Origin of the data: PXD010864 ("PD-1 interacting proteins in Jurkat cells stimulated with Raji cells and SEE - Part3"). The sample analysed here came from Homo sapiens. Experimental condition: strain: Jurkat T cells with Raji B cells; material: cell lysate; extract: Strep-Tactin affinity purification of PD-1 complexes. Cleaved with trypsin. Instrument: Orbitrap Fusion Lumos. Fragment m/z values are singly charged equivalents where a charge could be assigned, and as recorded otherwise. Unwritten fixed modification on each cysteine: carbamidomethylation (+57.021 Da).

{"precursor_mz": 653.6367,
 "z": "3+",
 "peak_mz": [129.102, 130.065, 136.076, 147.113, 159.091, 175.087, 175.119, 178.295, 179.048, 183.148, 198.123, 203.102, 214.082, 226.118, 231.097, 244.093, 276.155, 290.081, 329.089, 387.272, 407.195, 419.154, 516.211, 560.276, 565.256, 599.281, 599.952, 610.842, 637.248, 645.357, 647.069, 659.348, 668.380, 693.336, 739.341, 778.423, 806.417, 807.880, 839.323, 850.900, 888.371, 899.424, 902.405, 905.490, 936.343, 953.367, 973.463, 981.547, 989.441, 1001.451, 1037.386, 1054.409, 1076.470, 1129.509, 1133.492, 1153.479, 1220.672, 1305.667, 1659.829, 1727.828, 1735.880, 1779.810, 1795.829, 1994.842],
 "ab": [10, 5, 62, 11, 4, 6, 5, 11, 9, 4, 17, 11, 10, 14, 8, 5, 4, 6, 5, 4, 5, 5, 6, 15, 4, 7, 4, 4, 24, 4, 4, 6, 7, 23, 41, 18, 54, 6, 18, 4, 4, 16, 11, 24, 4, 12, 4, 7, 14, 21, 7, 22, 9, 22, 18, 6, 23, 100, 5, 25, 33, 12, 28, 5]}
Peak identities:
ion	m/z
y1-H2O	129.102
imm. Y	136.076
y1	147.113
imm. W	159.091
y2	276.155
y3	407.195
y15+++	599.281
y5	637.248
y6	839.323
b8	905.490
y7-NH3	936.343
y7	953.367
y8-NH3	1037.386
y8	1054.409
y15	1795.829
Ranked matches: {"YPIE(-h2o)HGIITNW(ox)DDMEK": "low, 40%"}